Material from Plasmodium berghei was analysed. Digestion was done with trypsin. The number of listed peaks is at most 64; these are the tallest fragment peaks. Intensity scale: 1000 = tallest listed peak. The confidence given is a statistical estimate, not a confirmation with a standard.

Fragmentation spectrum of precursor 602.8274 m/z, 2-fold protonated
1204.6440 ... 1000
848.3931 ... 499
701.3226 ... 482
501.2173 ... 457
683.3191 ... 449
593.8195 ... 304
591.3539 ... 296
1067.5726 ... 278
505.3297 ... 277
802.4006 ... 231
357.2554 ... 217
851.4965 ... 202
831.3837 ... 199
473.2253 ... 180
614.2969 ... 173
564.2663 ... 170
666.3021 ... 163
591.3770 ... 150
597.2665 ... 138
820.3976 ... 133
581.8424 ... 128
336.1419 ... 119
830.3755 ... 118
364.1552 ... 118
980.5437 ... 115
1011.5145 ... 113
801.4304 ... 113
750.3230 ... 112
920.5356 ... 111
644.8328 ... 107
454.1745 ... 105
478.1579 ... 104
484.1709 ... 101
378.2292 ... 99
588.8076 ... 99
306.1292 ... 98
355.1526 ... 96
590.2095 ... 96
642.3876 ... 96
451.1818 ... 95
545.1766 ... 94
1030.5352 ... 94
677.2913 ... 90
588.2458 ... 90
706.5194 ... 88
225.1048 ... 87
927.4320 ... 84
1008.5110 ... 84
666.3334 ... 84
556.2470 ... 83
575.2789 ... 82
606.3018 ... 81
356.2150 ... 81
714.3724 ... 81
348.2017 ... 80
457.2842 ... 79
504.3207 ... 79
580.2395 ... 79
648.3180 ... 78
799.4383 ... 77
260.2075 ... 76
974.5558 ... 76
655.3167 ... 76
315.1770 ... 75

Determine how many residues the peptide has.
10 residues in total.

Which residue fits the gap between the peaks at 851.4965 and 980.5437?
Taking the difference yields 129.0472, in agreement with glutamate (E), residue mass 129.0426.

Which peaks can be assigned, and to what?
y3 +PIK 357.2554
y4 +F 504.3207
y5 +S 591.3539
y7 +FI 851.4965
y8 +E 980.5437
y9 +S 1067.5726
b4 501.2173
b5 +I 614.2969
b6 +S 701.3226
b7 +F 848.3931
b8^2+ +P 473.2253
b6-H2O 683.3191
b7-H2O 830.3755
b8-H2O 927.4320
a7 820.3976
parent-H2O^2+ 593.8195

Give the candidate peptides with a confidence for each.
HSEFISFPIK
Confidence: 99%

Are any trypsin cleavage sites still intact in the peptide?
There are none.